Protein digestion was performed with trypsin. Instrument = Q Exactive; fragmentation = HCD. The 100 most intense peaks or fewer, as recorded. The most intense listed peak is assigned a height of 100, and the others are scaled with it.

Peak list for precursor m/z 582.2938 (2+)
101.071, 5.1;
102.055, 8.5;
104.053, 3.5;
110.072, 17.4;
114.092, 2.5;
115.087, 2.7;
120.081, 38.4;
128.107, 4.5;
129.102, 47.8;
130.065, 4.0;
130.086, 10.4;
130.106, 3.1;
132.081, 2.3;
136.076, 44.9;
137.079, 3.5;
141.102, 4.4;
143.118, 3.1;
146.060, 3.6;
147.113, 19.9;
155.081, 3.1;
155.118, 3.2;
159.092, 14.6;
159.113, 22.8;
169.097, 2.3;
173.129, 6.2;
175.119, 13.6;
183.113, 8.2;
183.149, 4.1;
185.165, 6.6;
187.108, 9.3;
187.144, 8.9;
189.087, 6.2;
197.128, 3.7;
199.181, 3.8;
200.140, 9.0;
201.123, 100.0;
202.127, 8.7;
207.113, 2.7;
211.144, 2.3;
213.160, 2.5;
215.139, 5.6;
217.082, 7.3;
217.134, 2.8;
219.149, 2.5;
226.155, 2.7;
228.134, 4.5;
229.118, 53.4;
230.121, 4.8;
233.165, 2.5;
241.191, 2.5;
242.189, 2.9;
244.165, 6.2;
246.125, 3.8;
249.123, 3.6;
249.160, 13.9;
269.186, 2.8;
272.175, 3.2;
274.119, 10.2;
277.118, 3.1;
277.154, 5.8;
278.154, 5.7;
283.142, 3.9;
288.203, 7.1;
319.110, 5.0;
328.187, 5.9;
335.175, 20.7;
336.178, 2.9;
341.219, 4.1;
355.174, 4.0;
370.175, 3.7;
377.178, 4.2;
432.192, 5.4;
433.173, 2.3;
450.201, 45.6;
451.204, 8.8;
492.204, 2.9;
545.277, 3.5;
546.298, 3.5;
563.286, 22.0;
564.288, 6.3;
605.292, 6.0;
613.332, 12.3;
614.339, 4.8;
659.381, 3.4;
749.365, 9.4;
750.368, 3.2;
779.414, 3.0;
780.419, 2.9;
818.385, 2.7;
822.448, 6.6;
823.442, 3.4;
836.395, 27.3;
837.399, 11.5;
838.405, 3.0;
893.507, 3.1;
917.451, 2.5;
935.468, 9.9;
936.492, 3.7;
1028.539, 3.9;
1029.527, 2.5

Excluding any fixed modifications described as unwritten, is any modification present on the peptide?
Yes (deamidation on N7).

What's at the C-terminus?
Lysine, i.e. K.

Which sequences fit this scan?
DLVSWIN(+0.98)GMK (high, 99%)

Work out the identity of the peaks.
104.053 immonium M | 129.102 y1-H2O | 130.086 y1-NH3 | 130.106 y1-H2O isotope | 147.113 y1 | 159.092 immonium W | 159.113 internal VS-CO | 169.097 internal VS-H2O | 185.165 internal LV-CO | 187.108 internal VS | 201.123 a2 | 202.127 a2 isotope | 213.160 internal LV | 229.118 b2 | 230.121 b2 isotope | 246.125 internal SW-CO | 274.119 internal SW | 278.154 y2 | 328.187 b3 | 335.175 y3 | 336.178 y3 isotope | 432.192 y4-H2O | 433.173 y4-NH3 | 450.201 y4 | 451.204 y4 isotope | 563.286 y5 | 564.288 y5 isotope | 749.365 y6 | 750.368 y6 isotope | 818.385 y7-H2O | 836.395 y7 | 837.399 y7 isotope | 838.405 y7 2nd isotope | 917.451 y8-H2O | 935.468 y8

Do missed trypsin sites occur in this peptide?
None present.

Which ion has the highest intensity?
Identity of m/z 201.123: a2 - the first 2 residues (DL), charge 1+, minus CO.

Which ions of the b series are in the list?
b2 and b3.

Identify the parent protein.
Spectrin alpha chain (alpha-Spec, P13395), residues 375 to 384.